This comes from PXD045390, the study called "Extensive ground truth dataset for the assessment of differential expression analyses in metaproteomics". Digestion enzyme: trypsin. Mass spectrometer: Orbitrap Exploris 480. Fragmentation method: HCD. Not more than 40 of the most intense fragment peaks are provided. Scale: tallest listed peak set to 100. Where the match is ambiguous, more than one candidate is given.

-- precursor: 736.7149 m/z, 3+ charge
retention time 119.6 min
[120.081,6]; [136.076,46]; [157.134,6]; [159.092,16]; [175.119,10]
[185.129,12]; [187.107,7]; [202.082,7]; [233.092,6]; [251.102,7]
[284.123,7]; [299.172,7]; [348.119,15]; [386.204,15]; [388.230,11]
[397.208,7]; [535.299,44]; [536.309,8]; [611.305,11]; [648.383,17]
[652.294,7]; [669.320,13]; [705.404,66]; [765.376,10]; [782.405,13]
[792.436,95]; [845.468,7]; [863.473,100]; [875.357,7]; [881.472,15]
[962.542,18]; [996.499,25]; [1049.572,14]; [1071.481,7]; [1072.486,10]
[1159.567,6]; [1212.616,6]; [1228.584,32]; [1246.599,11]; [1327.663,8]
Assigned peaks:
* 175.119 = y(1)+
* 388.230 = y(3)+
* 535.299 = y(4)+
* 648.383 = y(5)+
* 705.404 = y(6)+
* 792.436 = y(7)+
* 863.473 = y(8)+
* 962.542 = y(9)+
* 1049.572 = y(10)+
* 1327.663 = y(12)+
* 185.129 = b(2)+
* 299.172 = b(3)+
* 386.204 = b(4)+
* 669.320 = b(7)+
* 782.405 = b(8)+
* 881.472 = b(9)+
* 996.499 = b(10)+
* 1159.567 = b(11)+
* 1246.599 = b(12)+
* 845.468 = y(8)-H2O+
* 652.294 = b(7)-NH3+
* 765.376 = b(8)-NH3+
* 1228.584 = b(12)-H2O+
* 157.134 = a(2)+
* 187.107 = int(SV)
* 202.082 = int(NS)
* 233.092 = int(YS-H2O)
* 251.102 = int(YS)
* 284.123 = int(PGE)
* 397.208 = int(PGEI)
* 611.305 = int(PGEIVD)
* 120.081 = immonium F
* 136.076 = immonium Y
Ranking:
- LANSPGEIVDYSVASGIFNVR	high
Formula: C98H154N26O32
Calculated monoisotopic mass: 2207.1222 Da
Precursor mass error: +0.3 ppm
Share of listed intensity explained: 91%
Bonds covered: 16 of 20
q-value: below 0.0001
Stretches of unproven order: L1-A2, P5-E7, N19-V20